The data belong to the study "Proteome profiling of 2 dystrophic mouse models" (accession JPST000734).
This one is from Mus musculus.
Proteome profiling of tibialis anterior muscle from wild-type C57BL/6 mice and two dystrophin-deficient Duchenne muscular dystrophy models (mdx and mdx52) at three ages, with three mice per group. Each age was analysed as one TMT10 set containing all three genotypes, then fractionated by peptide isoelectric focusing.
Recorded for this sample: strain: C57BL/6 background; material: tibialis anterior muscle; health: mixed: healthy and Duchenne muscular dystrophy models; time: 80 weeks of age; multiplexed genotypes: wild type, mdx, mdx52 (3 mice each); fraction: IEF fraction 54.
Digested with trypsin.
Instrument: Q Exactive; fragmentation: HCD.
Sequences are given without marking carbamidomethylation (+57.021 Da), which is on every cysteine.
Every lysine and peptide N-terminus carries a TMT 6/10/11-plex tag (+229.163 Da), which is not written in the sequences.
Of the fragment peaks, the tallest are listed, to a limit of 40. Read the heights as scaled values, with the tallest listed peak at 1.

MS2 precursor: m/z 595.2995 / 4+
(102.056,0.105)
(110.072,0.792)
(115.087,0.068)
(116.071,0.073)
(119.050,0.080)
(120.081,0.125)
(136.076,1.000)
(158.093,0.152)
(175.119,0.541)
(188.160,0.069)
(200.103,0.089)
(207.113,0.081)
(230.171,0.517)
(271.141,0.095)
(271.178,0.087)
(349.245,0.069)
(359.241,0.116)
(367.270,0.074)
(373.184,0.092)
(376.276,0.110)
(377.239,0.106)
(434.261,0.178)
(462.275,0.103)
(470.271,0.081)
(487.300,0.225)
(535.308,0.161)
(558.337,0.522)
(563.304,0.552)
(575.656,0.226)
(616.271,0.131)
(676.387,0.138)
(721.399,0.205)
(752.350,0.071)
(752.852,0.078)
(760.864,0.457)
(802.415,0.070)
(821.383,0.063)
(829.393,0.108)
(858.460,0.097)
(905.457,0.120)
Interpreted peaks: 102.056: Imm-E | 110.072: Imm-H | 120.081: Imm-F | 136.076: Imm-Y | 158.093: y1-NH3 | 175.119: y1 | 200.103: internal AQ | 230.171: intact tag | 271.141: internal AQA | 271.178: y2-NH3 | 349.245: a1 | 359.241: y3 | 373.184: internal DRT | 377.239: b1 | 434.261: b2 | 470.271: y4-NH3 | 487.300: y4 | 535.308: a3 | 558.337: y5 | 563.304: b3 | 676.387: b4 | 721.399: y6 | 752.350: b11-NH3²⁺ | 752.852: b11-NH3²⁺+i | 760.864: b11²⁺ | 829.393: b12²⁺ | 858.460: y7 | 905.457: b6
Possible peptides:
1) FGEINDQDRTDHYAQALR | 99%
Elemental formula: C99[13C]4H157N30[15N]O34 | Theoretical neutral mass: 2377.1614 Da | Matched intensity: 86% | Backbone bonds with an ion: 11 of 17 | From protein: Protein arginine N-methyltransferase 7 (Prmt7, Q922X9) | Precursor neutral mass: 2377.169 Da | Stretches of unproven order: N5-D6, Q7-D11, A16-L17